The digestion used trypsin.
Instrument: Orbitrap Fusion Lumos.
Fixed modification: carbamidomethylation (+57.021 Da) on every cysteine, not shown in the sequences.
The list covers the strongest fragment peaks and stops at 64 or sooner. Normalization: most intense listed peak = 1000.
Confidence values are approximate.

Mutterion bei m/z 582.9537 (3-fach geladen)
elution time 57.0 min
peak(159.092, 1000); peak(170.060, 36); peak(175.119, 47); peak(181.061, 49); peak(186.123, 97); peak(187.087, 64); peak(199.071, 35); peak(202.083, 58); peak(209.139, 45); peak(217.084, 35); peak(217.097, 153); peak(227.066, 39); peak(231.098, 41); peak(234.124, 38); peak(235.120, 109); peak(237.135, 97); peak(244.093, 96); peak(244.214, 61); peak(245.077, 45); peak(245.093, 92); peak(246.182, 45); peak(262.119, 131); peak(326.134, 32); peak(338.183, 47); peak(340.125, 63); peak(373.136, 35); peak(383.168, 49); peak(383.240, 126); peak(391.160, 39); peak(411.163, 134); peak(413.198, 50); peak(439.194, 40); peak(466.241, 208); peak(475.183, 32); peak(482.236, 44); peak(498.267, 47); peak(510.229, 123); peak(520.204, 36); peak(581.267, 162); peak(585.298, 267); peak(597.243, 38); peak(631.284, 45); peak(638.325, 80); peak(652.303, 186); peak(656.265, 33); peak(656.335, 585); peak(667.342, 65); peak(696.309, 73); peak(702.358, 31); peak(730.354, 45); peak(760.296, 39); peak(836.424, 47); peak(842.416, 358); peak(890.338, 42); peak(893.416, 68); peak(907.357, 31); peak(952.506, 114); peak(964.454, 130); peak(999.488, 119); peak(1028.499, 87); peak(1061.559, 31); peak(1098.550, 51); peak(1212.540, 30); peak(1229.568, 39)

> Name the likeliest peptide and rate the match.
EDVAPHVYAIADGAYR, 99%

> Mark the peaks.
[(175.119, "y1"), (217.084, "a2"), (227.066, "b2-H2O"), (244.093, "ADG internal"), (245.077, "b2"), (326.134, "b3-H2O"), (338.183, "y2"), (466.241, "y4"), (581.267, "y5"), (631.284, "b6-H2O"), (652.303, "y6"), (702.358, "y13++"), (730.354, "b7-H2O"), (836.424, "y8"), (893.416, "b8-H2O"), (964.454, "b9-H2O"), (999.488, "y9"), (1098.550, "y10")]
Probable second peptide in the scan: FNEESNWWASDHVK, charge 3, m/z 583.59; its peaks: y2 246.182, b2 262.119, y3 383.240, b3 391.160, y4 498.267, b4 520.204, y5 585.298, y6 656.335, y7 842.416, b7 907.357, y8 1028.499, y10 1229.568